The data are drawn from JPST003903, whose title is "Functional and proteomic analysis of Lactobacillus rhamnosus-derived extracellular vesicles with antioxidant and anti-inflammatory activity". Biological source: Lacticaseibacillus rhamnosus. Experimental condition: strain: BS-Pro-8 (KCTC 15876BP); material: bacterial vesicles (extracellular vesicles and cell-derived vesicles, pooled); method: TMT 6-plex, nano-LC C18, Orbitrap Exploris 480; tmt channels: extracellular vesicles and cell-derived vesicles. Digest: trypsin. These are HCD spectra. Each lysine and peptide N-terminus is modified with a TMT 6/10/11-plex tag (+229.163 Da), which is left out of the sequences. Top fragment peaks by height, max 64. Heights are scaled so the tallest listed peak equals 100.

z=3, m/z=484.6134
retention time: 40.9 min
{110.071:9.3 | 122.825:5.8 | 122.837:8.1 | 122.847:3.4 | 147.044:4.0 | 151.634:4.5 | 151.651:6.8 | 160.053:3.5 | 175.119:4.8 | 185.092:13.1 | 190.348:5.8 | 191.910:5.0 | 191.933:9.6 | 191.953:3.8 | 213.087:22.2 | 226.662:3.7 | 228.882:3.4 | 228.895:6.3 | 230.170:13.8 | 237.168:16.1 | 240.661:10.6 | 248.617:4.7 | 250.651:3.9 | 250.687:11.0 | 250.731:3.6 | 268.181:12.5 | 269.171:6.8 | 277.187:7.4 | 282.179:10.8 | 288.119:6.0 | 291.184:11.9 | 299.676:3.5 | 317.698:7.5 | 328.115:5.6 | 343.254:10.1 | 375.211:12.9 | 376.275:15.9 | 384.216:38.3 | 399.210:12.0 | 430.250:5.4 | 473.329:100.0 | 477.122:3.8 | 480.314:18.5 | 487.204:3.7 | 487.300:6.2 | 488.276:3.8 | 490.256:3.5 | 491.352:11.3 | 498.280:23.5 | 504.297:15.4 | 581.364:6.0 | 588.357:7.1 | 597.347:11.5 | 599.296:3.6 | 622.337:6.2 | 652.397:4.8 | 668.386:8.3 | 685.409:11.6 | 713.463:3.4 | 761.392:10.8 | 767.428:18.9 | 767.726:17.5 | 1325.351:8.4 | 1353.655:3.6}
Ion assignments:
376.275,y1
473.329,y2
237.168,y2++
588.357,y3
685.409,y4
343.254,b1
480.314,b2
240.661,b2++
581.364,b3
291.184,b3++
652.397,b4
767.428,b5
384.216,b5++
490.256,b7++
668.386,y4-NH3
282.179,b3-H2O++
317.698,b4-H2O++
375.211,b5-H2O++
185.092,internal DP-CO
213.087,internal DP
288.119,internal TAD
328.115,internal DPD
110.071,Imm-H
230.170,tag ion
Putative peptide: LHTADPDPK
Confidence: 99%
Other possibilities: none
PTMs: only the fixed ones | Theoretical neutral mass: 1450.8186 Da | Mass error: -0.1 ppm | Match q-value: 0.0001 | Organism: Lacticaseibacillus rhamnosus